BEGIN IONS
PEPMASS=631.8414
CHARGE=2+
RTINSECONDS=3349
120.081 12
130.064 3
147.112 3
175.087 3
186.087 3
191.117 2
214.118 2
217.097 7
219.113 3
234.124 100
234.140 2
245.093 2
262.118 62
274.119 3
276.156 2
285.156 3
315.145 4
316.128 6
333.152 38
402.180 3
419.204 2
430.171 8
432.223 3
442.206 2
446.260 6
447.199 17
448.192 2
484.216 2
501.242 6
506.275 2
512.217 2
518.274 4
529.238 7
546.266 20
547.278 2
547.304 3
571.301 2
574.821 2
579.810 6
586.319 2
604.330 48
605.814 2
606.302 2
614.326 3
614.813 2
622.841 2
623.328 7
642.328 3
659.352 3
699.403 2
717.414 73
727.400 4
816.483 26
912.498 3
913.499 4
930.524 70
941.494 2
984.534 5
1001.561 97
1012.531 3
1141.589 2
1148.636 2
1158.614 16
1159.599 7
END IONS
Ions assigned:
120.081: immonium F
147.112: y1
186.087: internal-AN
191.117: internal-FA-CO
214.118: internal-NV
219.113: internal-FA
234.124: a2
245.093: b2-NH3
262.118: b2
276.156: y2
285.156: internal-ANV
315.145: b3-H2O
316.128: b3-NH3
333.152: b3
419.204: a4
430.171: b4-NH3
432.223: internal-FANV
446.260: y4
447.199: b4
518.274: a5
529.238: b5-NH3
546.266: b5
547.304: y5
574.821: y11^2+
586.319: y6-H2O
604.330: y6
622.841: precursor-H2O^2+
623.328: precursor-NH3^2+
642.328: b6-NH3
659.352: b6
699.403: y7-H2O
717.414: y7
816.483: y8
912.498: b9-H2O
913.499: y9-NH3
930.524: y9
984.534: y10-NH3
1001.561: y10
1148.636: y11
Top candidate: NFANVIGTIGEK [99%]
PTMs: none
Error: +1.3 ppm
Matched intensity: 88%
Protein match: Elongator complex protein 1 (elp1, O59704)
Precursor neutral mass: 1261.668 Da

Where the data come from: Taxon: Schizosaccharomyces pombe. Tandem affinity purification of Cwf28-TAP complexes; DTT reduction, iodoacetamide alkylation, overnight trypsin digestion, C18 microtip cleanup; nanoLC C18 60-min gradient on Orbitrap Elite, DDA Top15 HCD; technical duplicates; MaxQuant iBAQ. Experimental condition: strain: h- cwf28-TAP::KanMX4; genotype: Cwf28 C-terminally TAP-tagged; material: tandem affinity purification eluate from cells; treatment: bait: Cwf28-TAP; medium: YE + 5S, 32 °C; extract: tandem affinity purification, tryptic digest. Protease for the digest: trypsin. Run on LTQ Orbitrap Elite, fragmented with HCD.